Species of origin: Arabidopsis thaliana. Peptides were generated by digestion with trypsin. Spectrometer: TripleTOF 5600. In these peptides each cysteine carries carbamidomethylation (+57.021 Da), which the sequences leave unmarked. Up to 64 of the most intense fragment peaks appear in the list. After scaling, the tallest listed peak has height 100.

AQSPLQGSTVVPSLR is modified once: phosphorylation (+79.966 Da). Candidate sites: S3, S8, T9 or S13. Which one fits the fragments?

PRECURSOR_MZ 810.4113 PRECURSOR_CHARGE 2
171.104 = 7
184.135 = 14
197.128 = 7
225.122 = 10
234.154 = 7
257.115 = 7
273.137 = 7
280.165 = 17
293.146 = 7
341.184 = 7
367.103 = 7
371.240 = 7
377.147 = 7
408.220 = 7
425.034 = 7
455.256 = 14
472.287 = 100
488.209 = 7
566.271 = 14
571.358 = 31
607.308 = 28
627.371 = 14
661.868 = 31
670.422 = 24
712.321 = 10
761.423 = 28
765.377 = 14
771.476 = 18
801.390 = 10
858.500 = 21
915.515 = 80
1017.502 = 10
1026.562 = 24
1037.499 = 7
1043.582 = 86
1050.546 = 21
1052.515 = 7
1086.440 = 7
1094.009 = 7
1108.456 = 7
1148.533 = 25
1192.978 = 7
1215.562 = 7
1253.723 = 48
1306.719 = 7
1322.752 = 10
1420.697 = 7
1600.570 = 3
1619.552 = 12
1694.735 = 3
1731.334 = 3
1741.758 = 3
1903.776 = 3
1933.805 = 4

Placement on S3 fits y9 at 915.515, y10 at 1043.582 and y12 at 1253.723; placement on S8 does not. The site that agrees with y9 at 915.515, y10 at 1043.582 and y12 at 1253.723 is S3 and not T9. Modification at S3 explains y4 at 472.287, y9 at 915.515 and y10 at 1043.582; modification at S13 does not. The position is S3, as in AQS(+79.97)PLQGSTVVPSLR.

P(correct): 0.99
Fragment ions: internal VP = 197.13, b3 = 367.10, y4-NH3 = 455.26, y4 = 472.29, y5 = 571.36, b6-H3PO4 = 607.31, y12²⁺ = 627.37, y13-H3PO4²⁺ = 661.87, y6 = 670.42, p-H3PO4²⁺ = 761.42, y7 = 771.48, y8 = 858.50, y9 = 915.52, y10-NH3 = 1026.56, y10 = 1043.58, b11-H3PO4 = 1050.55, b11 = 1148.53, y12 = 1253.72, y13-H3PO4 = 1322.75, y13 = 1420.70